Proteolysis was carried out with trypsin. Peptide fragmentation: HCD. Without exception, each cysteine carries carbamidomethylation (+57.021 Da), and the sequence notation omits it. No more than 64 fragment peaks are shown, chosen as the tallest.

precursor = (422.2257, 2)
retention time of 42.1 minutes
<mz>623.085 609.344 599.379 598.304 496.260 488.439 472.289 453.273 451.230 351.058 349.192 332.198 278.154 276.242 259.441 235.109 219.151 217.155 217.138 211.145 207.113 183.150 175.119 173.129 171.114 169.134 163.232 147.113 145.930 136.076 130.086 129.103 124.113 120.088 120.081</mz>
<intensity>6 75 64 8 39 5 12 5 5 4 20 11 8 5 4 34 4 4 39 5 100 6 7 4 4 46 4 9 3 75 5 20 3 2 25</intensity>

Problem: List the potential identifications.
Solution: {"AYIFAMK": "very high, 99%"}

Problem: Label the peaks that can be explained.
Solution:
120.081,Imm-F
129.103,y_1-H2O
130.086,y_1-NH3
136.076,Imm-Y
147.113,y_1
207.113,a_2
235.109,b_2
278.154,y_2
332.198,int. IFA
349.192,y_3
496.260,y_4
609.344,y_5